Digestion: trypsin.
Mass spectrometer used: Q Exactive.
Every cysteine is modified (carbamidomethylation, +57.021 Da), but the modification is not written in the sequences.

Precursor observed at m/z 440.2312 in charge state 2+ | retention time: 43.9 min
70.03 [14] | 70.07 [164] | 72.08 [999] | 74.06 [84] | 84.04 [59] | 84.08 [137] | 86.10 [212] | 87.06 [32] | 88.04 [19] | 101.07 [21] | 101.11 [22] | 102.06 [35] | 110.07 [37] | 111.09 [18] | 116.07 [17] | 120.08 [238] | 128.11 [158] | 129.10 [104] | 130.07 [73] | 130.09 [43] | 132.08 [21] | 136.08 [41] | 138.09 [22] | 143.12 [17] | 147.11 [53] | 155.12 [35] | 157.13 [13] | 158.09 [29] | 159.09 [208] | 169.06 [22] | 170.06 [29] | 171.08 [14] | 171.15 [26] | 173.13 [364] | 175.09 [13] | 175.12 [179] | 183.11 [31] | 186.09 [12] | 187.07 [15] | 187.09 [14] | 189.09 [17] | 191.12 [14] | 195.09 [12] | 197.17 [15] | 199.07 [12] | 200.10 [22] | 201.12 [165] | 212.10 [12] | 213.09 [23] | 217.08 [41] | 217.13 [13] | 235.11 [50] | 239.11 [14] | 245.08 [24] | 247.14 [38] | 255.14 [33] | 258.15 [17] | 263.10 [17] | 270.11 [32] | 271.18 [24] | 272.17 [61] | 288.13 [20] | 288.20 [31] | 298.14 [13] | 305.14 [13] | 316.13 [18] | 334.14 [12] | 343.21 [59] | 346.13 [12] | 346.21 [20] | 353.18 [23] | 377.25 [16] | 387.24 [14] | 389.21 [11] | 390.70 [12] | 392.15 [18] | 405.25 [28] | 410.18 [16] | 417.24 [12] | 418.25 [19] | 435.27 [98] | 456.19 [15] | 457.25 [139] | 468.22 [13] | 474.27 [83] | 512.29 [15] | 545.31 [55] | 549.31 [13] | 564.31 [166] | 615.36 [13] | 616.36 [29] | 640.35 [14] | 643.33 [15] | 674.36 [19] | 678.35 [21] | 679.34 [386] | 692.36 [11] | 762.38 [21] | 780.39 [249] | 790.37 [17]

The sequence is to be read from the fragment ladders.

In neutral form, the 2+ precursor at m/z 440.2312 has a mass of 878.448 Da.

y series from the C-terminal end, starting value H2O + H+ (19.018):
y1 175.12: +156.10 = R
y2 288.20: +113.08 = L/I
y3 435.27: +147.07 = F
y4 564.31: +129.04 = E
y5 679.34: +115.03 = D
y6 780.39: +101.05 = T
Beyond the last y ion, up to the whole peptide (MH+): 99.07 = V

The matched sequence, VTDEFLR, has a theoretical mass of 878.450 Da. Note that the steps do not separate L from I.

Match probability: 99%
Peak labels:
175.12 y1
288.20 y2
435.27 y3
564.31 y4
679.34 y5
780.39 y6
390.70 y6 2+
201.12 b2
158.09 y1-NH3
271.18 y2-NH3
418.25 y3-NH3
762.38 y6-H2O
183.11 b2-H2O
298.14 b3-H2O
173.13 a2
189.09 int. TD-CO
199.07 int. TD-H2O
217.08 int. TD
245.08 int. DE
346.13 int. TDE
392.15 int. DEF
72.08 Imm-V
74.06 Imm-T
84.04 Imm-E-H2O
86.10 Imm-L/I
88.04 Imm-D
102.06 Imm-E
120.08 Imm-F